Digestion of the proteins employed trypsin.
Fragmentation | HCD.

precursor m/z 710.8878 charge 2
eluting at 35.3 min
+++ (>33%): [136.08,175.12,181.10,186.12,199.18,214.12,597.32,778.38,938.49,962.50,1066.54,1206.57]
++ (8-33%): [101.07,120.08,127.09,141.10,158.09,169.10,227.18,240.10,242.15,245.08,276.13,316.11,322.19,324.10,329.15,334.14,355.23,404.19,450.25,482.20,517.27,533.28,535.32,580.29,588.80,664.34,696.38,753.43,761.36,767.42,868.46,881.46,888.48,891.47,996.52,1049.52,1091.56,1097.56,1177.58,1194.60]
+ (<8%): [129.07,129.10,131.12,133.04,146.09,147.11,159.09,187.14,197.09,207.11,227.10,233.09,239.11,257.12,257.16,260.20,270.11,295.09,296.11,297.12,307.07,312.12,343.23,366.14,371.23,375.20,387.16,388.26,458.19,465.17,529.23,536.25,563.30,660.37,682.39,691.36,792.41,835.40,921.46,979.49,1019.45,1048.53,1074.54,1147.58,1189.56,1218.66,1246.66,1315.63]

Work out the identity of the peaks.
* 175.12 = y1 +R
* 322.19 = y2 +F
* 450.25 = y3 +Q
* 597.32 = y4 +F
* 696.38 = y5 +V
* 767.42 = y6 +A
* 881.46 = y7 +N
* 938.49 = y8 +G
* 1066.54 = y9 +Q
* 1194.60 = y10 +Q
* 227.18 = b2 +LL
* 355.23 = b3 +Q
* 1246.66 = b11
* 158.09 = y1-NH3
* 580.29 = y4-NH3
* 921.46 = y8-NH3
* 1049.52 = y9-NH3
* 1177.58 = y10-NH3
* 199.18 = a2
* 1218.66 = a11
* 375.20 = int(VFQ)
* 101.07 = imm(Q)
* 120.08 = imm(F)

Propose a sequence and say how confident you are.
LLQQGNAVFQFR [99%]

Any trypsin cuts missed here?
None.

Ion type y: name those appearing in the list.
y1, y2, y3, y4, y5, y6, y7, y8, y9 and y10.

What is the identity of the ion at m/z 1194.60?
mz=1194.60; ion=y10; description=the last 10 residues (QQGNAVFQFR), charge 1+

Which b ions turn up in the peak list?
b2, b3 and b11.